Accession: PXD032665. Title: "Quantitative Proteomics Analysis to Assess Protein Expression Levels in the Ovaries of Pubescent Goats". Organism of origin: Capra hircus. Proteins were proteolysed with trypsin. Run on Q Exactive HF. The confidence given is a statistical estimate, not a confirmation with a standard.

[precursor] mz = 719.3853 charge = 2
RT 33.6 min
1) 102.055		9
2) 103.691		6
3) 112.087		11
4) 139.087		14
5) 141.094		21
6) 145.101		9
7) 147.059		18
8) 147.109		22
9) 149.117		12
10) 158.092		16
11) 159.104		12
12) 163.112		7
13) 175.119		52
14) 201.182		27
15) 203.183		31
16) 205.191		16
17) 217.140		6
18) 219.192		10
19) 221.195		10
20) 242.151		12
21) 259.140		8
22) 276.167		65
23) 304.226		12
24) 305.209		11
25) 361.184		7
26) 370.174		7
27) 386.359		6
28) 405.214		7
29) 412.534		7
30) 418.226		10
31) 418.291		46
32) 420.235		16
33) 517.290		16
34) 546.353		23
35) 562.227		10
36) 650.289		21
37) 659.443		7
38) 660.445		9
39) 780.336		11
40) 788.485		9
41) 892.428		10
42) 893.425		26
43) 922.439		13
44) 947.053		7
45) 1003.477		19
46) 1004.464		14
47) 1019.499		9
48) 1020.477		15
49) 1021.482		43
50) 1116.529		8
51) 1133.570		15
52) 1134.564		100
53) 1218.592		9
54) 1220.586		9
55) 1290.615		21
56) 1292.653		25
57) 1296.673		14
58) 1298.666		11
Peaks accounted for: {"y1": 175.119, "y2": 276.167, "y3": 405.214, "y5": 650.289, "y7": 892.428, "y8": 1020.477, "b1": 418.291, "b2": 546.353, "b3": 659.443, "b4": 788.485, "y1-NH3": 158.092, "y2-NH3": 259.140, "y4-NH3": 562.227, "immonium E": 102.055, "immonium R-NH3": 112.087}
Best hit: [+304.2054]-LQLEAC[+71.0371]ETR (75%)
Neutral mass: 1436.756 Da